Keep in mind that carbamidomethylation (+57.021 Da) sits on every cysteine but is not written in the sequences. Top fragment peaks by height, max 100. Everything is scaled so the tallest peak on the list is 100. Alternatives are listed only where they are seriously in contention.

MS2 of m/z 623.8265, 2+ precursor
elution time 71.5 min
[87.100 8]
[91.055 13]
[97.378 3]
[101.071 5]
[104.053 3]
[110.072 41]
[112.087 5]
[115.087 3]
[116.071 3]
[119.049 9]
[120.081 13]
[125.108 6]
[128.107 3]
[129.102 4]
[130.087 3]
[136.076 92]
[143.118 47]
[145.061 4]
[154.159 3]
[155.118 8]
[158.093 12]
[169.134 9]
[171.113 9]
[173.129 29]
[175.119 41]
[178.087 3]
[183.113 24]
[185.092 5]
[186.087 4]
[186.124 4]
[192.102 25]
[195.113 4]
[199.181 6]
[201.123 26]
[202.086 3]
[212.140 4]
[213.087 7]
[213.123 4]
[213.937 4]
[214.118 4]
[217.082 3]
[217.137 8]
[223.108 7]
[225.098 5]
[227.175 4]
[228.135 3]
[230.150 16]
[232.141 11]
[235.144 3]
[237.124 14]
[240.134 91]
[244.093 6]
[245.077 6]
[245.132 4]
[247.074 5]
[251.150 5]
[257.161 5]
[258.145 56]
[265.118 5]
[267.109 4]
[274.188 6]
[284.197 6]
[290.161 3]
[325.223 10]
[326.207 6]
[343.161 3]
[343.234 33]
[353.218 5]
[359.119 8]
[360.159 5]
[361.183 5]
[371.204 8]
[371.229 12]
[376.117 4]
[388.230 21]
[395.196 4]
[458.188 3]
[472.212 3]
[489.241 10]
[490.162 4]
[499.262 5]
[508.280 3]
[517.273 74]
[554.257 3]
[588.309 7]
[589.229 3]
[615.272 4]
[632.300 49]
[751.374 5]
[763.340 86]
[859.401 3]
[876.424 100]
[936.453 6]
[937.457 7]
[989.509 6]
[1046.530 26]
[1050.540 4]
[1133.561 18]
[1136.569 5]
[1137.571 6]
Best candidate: LSGILMDENVR (prob. 99%)
Modifications: none
Chemical formula: C52H91N15O18S
Error: -0.2 ppm
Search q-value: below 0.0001
Neutral mass: 1245.638 Da
Order taken from the database: none
Peak assignments: y7 (876.424), b3-H2O (240.134), y6 (763.340), y4 (517.273), b3 (258.145), y5 (632.300), GI-CO internal (143.118), y1 (175.119), a4 (343.234), a2 (173.129), b2 (201.123), y9 (1046.530), b2-H2O (183.113), y3 (388.230), y10 (1133.561), a3 (230.150), b4 (371.229), y1-NH3 (158.093), GI internal (171.113), y3-NH3 (371.204), LM-CO internal (217.137), DEN internal (359.119), y2 (274.188), y8 (989.509), EN internal (244.093), GIL internal (284.197), IL-CO internal (199.181), DE internal (245.077), LMD internal (360.159), y2-NH3 (257.161), MD internal (247.074), imm(R-NH3) (112.087), b4-H2O (353.218), y4-H2O (499.262), IL internal (227.175), MDE internal (376.117), SG internal (145.061), MDEN internal (490.162), NV internal (214.118), NV-CO internal (186.124), y5-NH3 (615.272), LM internal (245.132), y7-NH3 (859.401), DENV internal (458.188), imm(M) (104.053), ENV internal (343.161), DE-CO internal (217.082)

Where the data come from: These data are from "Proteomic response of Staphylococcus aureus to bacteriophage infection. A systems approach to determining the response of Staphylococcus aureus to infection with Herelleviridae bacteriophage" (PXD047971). This sample is of Staphylococcus aureus origin. Sample conditions: strain: SA191REV (sequence type 239); material: cells; medium: LB. Enzyme: trypsin. The instrument used was Q Exactive HF.